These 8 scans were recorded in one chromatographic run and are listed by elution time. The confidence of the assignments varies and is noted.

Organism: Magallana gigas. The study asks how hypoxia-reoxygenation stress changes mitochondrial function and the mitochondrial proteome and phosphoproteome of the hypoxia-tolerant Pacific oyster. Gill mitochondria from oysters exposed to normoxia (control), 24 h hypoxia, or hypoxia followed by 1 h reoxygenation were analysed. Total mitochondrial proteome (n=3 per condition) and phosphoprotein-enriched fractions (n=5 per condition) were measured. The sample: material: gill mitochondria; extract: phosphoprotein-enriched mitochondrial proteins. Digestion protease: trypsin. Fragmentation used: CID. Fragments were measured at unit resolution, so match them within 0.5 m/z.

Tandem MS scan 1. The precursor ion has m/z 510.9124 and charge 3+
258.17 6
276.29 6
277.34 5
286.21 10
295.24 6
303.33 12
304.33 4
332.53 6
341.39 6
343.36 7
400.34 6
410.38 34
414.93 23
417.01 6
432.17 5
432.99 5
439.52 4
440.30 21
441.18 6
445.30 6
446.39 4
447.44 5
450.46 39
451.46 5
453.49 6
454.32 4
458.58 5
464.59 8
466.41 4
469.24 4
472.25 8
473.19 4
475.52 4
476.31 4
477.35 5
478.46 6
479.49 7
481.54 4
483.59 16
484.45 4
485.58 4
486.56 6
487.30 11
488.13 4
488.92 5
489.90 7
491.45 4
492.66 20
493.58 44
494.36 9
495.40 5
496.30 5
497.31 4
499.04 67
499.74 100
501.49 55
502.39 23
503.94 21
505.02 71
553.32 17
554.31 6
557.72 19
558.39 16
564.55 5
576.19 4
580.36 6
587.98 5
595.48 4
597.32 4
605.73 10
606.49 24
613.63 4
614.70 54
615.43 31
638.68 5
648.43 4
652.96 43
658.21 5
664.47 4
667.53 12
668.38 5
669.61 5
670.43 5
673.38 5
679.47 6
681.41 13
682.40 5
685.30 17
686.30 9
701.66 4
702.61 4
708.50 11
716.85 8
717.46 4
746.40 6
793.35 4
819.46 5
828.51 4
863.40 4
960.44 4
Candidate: QC[Propionamide]NSQAFQIHQR - medium
Ion assignments: 505.02 parent-H2O³⁺; 614.70 b10²⁺ or y10²⁺; 450.46 y7²⁺; 410.38 y10³⁺; 414.93 y6²⁺; 440.30 y3; 557.72 y9²⁺; 685.30 b6-H2O; 553.32 y4; 681.41 y5; 303.33 y2 or b2; 487.30 b4-NH3; 605.73 b10-H2O²⁺ or y10-H2O²⁺; 286.21 y2-NH3 or b2-NH3; 686.30 b6-H2O M+1; 441.18 y3 M+1; 554.31 y4 M+1; 682.40 y5 M+1; 488.13 b4-NH3 M+1; 828.51 y6

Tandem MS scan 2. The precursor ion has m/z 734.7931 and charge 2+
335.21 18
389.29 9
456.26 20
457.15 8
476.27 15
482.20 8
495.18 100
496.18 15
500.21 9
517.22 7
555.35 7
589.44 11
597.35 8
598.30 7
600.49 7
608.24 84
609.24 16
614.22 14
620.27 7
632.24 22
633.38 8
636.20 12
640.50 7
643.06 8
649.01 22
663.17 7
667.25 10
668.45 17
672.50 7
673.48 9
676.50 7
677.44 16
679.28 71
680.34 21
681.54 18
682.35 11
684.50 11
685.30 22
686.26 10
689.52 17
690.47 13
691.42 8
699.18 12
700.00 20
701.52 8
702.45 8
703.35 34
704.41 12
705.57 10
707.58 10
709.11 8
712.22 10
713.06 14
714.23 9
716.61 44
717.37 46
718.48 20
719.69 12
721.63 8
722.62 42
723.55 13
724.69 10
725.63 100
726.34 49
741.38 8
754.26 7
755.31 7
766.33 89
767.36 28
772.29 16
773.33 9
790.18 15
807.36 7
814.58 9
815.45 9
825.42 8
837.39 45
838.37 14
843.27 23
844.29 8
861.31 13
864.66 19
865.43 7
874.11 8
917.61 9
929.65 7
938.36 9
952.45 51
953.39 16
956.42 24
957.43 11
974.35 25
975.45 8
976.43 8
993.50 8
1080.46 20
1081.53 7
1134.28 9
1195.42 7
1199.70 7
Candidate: N[Deamidated]GTDQDASALC[Carbamidomethyl]C[Carbamidomethyl]R - high
Calculated mass: 1467.5718 Da
Ion assignments: 725.63 parent-H2O²⁺; 495.18 y3; 766.33 y6; 608.24 y4; 679.28 y5; 952.45 y8; 837.39 y7; 703.35 b7; 767.36 y6 M+1; 974.35 b10; 956.42 b10-H2O; 843.27 b9-H2O; 685.30 b7-H2O; 632.24 b6; 649.01 y11²⁺; 680.34 y5 M+1; 1080.46 y9; 335.21 y2; 953.39 y8 M+1; 772.29 b8-H2O; 677.44 y12²⁺; 609.24 y4 M+1; 496.18 y3 M+1; 790.18 b8; 838.37 y7 M+1; 614.22 b6-H2O; 861.31 b9; 704.41 b7 M+1; 957.43 b10-H2O M+1; 500.21 b5-NH3; 773.33 b8-H2O M+1; 633.38 b6 M+1; 975.45 b10 M+1; 517.22 b5; 1195.42 y10; 1081.53 y9 M+1

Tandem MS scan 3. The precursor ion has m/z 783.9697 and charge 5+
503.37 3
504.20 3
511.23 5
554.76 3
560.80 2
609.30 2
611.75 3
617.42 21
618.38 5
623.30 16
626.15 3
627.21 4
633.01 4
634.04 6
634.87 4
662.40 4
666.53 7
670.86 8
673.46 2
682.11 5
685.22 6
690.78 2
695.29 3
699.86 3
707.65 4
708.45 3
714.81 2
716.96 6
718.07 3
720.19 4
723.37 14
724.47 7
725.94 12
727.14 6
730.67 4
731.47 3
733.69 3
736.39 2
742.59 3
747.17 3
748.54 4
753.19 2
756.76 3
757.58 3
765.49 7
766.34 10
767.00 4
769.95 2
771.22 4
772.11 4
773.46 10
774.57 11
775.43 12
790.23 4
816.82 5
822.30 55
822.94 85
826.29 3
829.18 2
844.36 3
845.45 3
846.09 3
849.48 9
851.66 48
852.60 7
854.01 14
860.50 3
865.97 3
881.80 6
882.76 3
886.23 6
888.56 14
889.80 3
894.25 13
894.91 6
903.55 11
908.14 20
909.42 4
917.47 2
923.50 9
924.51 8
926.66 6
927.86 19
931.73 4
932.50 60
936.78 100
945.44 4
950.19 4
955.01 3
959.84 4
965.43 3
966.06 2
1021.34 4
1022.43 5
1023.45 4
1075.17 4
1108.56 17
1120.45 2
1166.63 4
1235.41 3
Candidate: TADSEEKMEVDQSPPEAGDNKVEKPSQGALDQTVER picked at isotope +1 - low
Ion assignments: 822.94 b15²⁺; 932.50 y26³⁺; 851.66 y24³⁺; 894.25 y25³⁺; 725.94 b13²⁺; 774.57 b14²⁺; 1021.34 b9; 860.50 y7; 1120.45 b10

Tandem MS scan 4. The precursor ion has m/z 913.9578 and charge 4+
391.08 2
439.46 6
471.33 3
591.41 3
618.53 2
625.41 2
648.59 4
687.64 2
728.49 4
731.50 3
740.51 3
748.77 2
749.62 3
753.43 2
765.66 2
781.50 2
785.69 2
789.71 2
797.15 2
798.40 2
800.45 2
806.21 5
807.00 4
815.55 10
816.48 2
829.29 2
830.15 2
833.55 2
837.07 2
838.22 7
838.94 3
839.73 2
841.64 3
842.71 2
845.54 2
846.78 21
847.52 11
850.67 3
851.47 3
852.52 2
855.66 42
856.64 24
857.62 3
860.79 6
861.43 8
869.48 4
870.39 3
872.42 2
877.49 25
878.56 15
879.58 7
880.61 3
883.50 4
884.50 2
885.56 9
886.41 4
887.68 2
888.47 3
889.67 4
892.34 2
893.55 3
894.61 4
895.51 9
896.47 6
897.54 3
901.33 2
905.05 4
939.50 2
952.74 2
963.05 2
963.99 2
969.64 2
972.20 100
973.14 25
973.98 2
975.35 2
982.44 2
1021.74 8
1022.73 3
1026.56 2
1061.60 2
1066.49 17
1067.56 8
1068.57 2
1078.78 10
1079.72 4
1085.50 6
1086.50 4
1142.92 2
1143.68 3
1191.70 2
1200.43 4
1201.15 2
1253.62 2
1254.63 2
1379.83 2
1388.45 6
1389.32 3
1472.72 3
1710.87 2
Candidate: GTIKDNVNENPANENVPSEPGPTVVSDPPPDVKPK picked at isotope +1 - very low; GTIKDNVNENPANEN[Deamidated]VPSEPGPTVVSDPPPDVKPK - very low; GTIKDNVNENPAN[Deamidated]ENVPSEPGPTVVSDPPPDVKPK - very low
The 1 Da shift has two readings: isotope or deamidation.
Ion assignments for the leading candidate: 972.20 y19²⁺; 855.66 b16²⁺; 877.49 y8; 878.56 y8 M+1; 1078.78 y21²⁺; 815.55 y16²⁺; 1021.74 y20²⁺; 1085.50 b10; 1388.45 b27²⁺; 728.49 b7; 1086.50 b10 M+1; 471.33 y4; 1061.60 y10-H2O

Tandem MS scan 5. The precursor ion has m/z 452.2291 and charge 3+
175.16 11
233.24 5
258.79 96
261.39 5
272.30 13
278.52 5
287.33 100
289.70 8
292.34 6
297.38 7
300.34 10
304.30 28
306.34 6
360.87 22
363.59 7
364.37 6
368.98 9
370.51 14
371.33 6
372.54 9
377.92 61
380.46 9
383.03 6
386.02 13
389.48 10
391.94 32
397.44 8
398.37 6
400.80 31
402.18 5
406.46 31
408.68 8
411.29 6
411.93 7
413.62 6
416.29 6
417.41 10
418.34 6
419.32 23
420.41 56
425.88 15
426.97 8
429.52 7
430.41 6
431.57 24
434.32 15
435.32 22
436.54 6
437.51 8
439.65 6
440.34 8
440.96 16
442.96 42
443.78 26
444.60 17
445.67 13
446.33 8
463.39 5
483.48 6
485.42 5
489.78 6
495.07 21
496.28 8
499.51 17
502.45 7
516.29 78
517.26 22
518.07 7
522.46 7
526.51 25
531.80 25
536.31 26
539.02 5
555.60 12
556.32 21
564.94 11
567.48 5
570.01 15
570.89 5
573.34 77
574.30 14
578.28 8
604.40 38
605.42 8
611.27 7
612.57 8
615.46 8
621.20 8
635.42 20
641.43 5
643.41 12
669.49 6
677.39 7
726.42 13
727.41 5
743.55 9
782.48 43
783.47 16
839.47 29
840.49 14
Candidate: ILHVN[Deamidated]GFGPDER - high
Calculated mass: 1353.6677 Da
Ion assignments: 287.33 y5²⁺; 258.79 y4²⁺; 516.29 y4; 573.34 y5; 420.41 b8²⁺; 782.48 b7; 391.94 b7²⁺; 839.47 b8; 304.30 y2; 526.51 b10²⁺; 419.32 y3; 517.26 y4 M+1; 360.87 y6²⁺; 635.42 b6; 783.47 b7 M+1; 574.30 y5 M+1; 840.49 b8 M+1; 175.16 y1; 564.94 y10²⁺; 389.48 y7²⁺; 289.70 b5²⁺; 463.39 b4; 402.18 y3-NH3

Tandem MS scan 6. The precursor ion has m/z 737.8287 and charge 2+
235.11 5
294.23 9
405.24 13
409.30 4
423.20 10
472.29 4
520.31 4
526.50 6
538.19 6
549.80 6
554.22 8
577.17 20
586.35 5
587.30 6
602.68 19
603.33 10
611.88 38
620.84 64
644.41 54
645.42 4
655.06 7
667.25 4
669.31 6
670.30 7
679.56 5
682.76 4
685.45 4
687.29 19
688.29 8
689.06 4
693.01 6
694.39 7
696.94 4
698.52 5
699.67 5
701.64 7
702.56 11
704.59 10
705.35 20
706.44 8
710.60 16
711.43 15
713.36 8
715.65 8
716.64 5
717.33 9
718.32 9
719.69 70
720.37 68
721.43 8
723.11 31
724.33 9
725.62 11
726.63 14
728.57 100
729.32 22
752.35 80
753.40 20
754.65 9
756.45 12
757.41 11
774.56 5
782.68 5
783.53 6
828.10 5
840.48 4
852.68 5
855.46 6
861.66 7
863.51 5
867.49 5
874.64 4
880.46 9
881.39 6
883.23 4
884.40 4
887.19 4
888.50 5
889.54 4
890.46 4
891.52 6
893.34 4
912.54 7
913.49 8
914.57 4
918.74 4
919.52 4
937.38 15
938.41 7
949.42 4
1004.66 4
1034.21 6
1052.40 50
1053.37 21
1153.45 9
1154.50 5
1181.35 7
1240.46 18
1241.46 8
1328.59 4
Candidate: SFSTN[Deamidated]GQPTMEFK - high
Calculated mass: 1473.6446 Da
Ion assignments: 728.57 parent-H2O²⁺; 752.35 y6; 620.84 y11²⁺; 1052.40 y9; 611.88 y11-H2O²⁺; 723.11 b7; 1053.37 y9 M+1; 577.17 b6-H2O or y10²⁺; 753.40 y6 M+1; 1240.46 y11; 937.38 y8; 405.24 y3-H2O or b4-H2O; 423.20 y3 or b4; 880.46 y7; 1153.45 y10; 294.23 y2 or a3; 554.22 y4; 1241.46 y11 M+1; 938.41 y8 M+1; 1181.35 b11; 881.39 y7 M+1; 538.19 b5; 1154.50 y10 M+1; 235.11 b2; 893.34 a9; 1328.59 b12

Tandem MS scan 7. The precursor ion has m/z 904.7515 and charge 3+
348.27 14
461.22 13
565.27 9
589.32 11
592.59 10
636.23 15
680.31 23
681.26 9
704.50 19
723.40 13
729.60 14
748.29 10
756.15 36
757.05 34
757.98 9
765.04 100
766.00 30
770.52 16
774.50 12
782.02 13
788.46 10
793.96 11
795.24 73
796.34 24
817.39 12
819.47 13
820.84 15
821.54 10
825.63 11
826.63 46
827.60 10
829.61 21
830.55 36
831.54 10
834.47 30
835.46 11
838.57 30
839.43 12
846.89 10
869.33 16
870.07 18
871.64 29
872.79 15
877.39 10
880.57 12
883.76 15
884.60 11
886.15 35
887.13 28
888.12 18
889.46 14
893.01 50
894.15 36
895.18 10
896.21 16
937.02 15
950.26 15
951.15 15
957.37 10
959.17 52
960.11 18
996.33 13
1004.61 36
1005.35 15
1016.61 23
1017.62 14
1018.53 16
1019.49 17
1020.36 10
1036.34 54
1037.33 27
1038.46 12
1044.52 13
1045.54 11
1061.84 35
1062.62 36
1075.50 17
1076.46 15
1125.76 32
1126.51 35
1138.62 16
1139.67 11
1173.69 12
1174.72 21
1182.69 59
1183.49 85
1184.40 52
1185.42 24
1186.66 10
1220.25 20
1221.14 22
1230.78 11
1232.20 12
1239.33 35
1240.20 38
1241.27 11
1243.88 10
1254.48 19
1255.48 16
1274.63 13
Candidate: SFILKDPNEQGNNAFQIDDESDSK picked at isotope +1 - fairly high
Calculated mass: 2710.2358 Da
Ion assignments: 765.04 b14²⁺; 1183.49 y10; 795.24 y7; 1182.69 y21²⁺; 1036.34 y9; 1184.40 y10 M+1; 959.17 b17²⁺; 826.63 y22³⁺; 1004.61 y18²⁺; 1239.33 y22²⁺ or b22²⁺; 1061.84 y19²⁺; 1125.76 y20²⁺; 834.47 y15²⁺; 838.57 b15²⁺; 1037.33 y9 M+1; 796.34 y7 M+1; 680.31 y6; 1016.61 b18²⁺; 704.50 b6; 1254.48 y11; 1255.48 y11 M+1; 1138.62 b20²⁺; 770.52 y14²⁺; 729.60 b13²⁺; 348.27 b3; 461.22 b4; 1044.52 b9; 589.32 b5; 565.27 y5; 681.26 y6 M+1

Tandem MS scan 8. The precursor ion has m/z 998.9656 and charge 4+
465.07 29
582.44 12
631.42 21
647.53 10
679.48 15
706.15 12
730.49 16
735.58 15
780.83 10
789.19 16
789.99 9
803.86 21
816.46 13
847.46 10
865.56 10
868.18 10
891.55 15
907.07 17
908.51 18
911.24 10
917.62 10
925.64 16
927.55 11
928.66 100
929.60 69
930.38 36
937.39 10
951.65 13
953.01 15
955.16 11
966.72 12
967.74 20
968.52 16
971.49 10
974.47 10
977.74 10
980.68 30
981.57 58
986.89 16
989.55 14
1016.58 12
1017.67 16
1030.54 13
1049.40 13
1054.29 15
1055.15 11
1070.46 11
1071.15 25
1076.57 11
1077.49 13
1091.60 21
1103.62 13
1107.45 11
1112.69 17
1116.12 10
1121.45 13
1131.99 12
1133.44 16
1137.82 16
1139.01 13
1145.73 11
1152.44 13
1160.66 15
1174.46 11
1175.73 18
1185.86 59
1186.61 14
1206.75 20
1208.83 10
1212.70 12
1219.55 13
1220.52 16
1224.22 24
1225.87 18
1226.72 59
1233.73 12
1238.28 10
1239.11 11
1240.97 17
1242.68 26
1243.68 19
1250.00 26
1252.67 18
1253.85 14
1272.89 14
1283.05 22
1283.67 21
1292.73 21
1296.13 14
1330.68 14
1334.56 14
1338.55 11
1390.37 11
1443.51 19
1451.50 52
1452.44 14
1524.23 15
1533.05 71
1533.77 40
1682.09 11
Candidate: LGGIIQPNDGNC[Carbamidomethyl]HLSPDGMYTESSN[Deamidated]QDYPSISQVAVK - very low; LGGIIQPNDGN[Deamidated]C[Carbamidomethyl]HLSPDGMYTESSNQDYPSISQVAVK - very low; LGGIIQPNDGNC[Carbamidomethyl]HLSPDGMYTESSNQDYPSISQVAVK picked at isotope +1 - very low; LGGIIQPN[Deamidated]DGNC[Carbamidomethyl]HLSPDGMYTESSNQDYPSISQVAVK - very low
Ion assignments for the leading candidate: 928.66 y9; 1533.05 b28²⁺; 929.60 y9 M+1; 1185.86 b22²⁺; 1451.50 b27²⁺; 1091.60 y10; 631.42 y6; 1206.75 y11; 1252.67 y23²⁺; 908.51 b9; 789.19 b15²⁺; 1160.66 y21²⁺; 891.55 b9-NH3; 679.48 b7; 1272.89 b24²⁺; 582.44 b6; 1682.09 b31²⁺; 1070.46 b20²⁺